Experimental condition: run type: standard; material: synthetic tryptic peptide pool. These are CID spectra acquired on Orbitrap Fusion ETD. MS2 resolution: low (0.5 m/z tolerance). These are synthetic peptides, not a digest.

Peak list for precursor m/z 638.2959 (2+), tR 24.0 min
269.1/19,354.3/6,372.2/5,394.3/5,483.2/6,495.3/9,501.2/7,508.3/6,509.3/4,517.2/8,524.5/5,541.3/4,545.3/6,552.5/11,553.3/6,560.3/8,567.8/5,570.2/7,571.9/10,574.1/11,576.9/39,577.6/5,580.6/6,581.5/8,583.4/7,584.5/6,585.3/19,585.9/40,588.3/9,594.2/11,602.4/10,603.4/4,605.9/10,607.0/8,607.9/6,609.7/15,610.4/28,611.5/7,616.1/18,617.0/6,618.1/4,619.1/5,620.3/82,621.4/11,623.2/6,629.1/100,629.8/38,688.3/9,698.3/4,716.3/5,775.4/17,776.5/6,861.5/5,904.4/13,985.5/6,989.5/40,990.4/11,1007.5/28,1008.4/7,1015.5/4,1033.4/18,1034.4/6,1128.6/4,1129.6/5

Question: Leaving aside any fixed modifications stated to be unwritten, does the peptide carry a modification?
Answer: Nope.

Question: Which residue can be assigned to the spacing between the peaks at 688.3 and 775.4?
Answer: A gap of 87.1 fits serine (S), residue mass 87.0.

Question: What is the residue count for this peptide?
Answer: A total of 10 residues.

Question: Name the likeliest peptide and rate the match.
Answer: ELEESKYQYS
Probability: 99%
Runners-up: none close

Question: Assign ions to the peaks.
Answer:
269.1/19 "y(2)+",354.3/6 "b(3)-H2O+",372.2/5 "b(3)+",394.3/5 "none",483.2/6 "b(4)-H2O+",495.3/9 "none",501.2/7 "b(4)+",508.3/6 "none",509.3/4 "none",517.2/8 "y(8)++",524.5/5 "none",541.3/4 "none",545.3/6 "none",552.5/11 "none",553.3/6 "none",560.3/8 "y(4)+",567.8/5 "none",570.2/7 "b(5)-H2O+",571.9/10 "none",574.1/11 "y(9)++",576.9/39 "none",577.6/5 "none",580.6/6 "none",581.5/8 "none",583.4/7 "none",584.5/6 "none",585.3/19 "none",585.9/40 "b(9)++",588.3/9 "b(5)+",594.2/11 "none",602.4/10 "none",603.4/4 "none",605.9/10 "none",607.0/8 "none",607.9/6 "none",609.7/15 "none",610.4/28 "none",611.5/7 "none",616.1/18 "none",617.0/6 "none",618.1/4 "none",619.1/5 "none",620.3/82 "none",621.4/11 "none",623.2/6 "none",629.1/100 "p-H2O++",629.8/38 "none",688.3/9 "y(5)+",698.3/4 "b(6)-H2O+",716.3/5 "b(6)+",775.4/17 "y(6)+",776.5/6 "y(6)+ M+1",861.5/5 "b(7)-H2O+",904.4/13 "y(7)+",985.5/6 "none",989.5/40 "b(8)-H2O+",990.4/11 "none",1007.5/28 "b(8)+",1008.4/7 "b(8)+ M+1",1015.5/4 "y(8)-H2O+",1033.4/18 "y(8)+",1034.4/6 "y(8)+ M+1",1128.6/4 "y(9)-H2O+",1129.6/5 "y(9)-NH3+"

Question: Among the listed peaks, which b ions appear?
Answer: b3, b4, b5, b6, b8 and b9.

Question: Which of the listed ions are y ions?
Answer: y2, y4, y5, y6, y7, y8 and y9.

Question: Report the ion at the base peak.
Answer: Assignment for m/z 629.1: p-H2O++, i.e. the whole peptide after loss of water.

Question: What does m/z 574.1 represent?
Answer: The annotation at m/z 574.1 is y(9)++, which stands for the last 9 residues (LEESKYQYS), charge 2+.